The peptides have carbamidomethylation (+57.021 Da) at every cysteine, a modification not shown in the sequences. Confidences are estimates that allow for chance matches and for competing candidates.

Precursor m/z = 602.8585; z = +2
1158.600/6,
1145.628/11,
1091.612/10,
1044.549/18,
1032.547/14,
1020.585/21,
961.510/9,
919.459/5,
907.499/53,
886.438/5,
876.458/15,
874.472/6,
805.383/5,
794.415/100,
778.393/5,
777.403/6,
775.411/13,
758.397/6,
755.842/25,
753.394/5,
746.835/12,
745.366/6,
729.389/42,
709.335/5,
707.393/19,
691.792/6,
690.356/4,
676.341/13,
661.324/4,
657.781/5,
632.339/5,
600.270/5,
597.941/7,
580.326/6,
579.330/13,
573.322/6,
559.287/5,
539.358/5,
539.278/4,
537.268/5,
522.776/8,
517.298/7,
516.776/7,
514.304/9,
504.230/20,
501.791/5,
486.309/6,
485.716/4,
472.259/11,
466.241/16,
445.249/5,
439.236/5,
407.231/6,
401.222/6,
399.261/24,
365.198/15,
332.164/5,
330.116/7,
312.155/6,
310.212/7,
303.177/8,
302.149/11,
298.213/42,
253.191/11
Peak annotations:
- 298.213: b3
- 303.177: y2
- 445.249: y7-H2O²⁺
- 466.241: y3
- 501.791: y8-H2O²⁺
- 579.330: y4
- 690.356: y5-NH3
- 794.415: y6
- 907.499: y7
- 1020.585: y8
- 1091.612: y9
Best match: LALLSQLYQR
Probability: 99%
Modifications: none; Molecular formula: C55H93N15O15; Calculated mass: 1203.6976 Da; Precursor error: +4.1 ppm; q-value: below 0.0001; Source protein: General secretion pathway protein A (MXAN_5765, Q1D0C1); Species: Myxococcus xanthus; Order not fixed by the main ion series: S5-Q6, Q9-R10
Apparently also in the isolation window: LSEM[+15.9949]ALLASVVHTYQK, charge 3, m/z 602.65; its peaks: b6 661.324, y5 676.341, y6 775.411, y8 961.510, y9 1032.547, y10 1145.628

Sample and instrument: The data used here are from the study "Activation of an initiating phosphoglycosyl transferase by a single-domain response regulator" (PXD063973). The biological source of the sample is Myxococcus xanthus DK 1622. Experimental condition: strain: DK1622 background; material: cells. The sample was digested using trypsin. Precursors were fragmented using HCD; instrument: Orbitrap Exploris 480.